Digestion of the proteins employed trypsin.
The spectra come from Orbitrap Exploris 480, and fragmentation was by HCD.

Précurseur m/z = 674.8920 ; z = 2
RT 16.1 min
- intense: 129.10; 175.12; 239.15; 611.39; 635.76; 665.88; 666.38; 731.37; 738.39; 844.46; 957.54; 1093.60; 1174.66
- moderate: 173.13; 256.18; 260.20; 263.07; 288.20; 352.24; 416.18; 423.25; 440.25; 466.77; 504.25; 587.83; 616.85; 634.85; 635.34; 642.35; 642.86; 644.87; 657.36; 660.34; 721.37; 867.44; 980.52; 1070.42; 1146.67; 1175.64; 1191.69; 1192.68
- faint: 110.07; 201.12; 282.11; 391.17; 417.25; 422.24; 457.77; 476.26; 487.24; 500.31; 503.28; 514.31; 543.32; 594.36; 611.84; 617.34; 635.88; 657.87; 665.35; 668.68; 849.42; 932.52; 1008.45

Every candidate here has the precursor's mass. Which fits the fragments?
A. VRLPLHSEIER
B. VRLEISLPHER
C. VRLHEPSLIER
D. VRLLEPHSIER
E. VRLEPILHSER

Answer: D

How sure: 99%
Ions assigned:
m/z 666.38: parent-NH3(2+)
m/z 738.39: y6
m/z 175.12: y1
m/z 611.39: b5
m/z 1093.60: y9
m/z 1174.66: b10
m/z 239.15: b2-NH3
m/z 665.88: parent-H2O(2+)
m/z 256.18: b2
m/z 980.52: y8
m/z 587.83: b10(2+)
m/z 173.13: internal SI-CO
m/z 867.44: y7
m/z 1146.67: a10
m/z 466.77: b8(2+)
m/z 352.24: b3-NH3
m/z 616.85: y10-NH3(2+)
m/z 423.25: b7(2+)
m/z 721.37: y6-NH3
m/z 110.07: imm. H
m/z 457.77: b8-H2O(2+)
m/z 594.36: b5-NH3
m/z 849.42: y7-H2O
m/z 201.12: internal SI
m/z 417.25: y3
m/z 514.31: b9-H2O(2+)
Probably co-isolated: M[+15.9949]DKILANEEIR, charge 2, m/z 674.35; its peaks: b2 263.07, y2 288.20, b3 391.17, b4 504.25, y6 731.37, y7 844.46, y8 957.54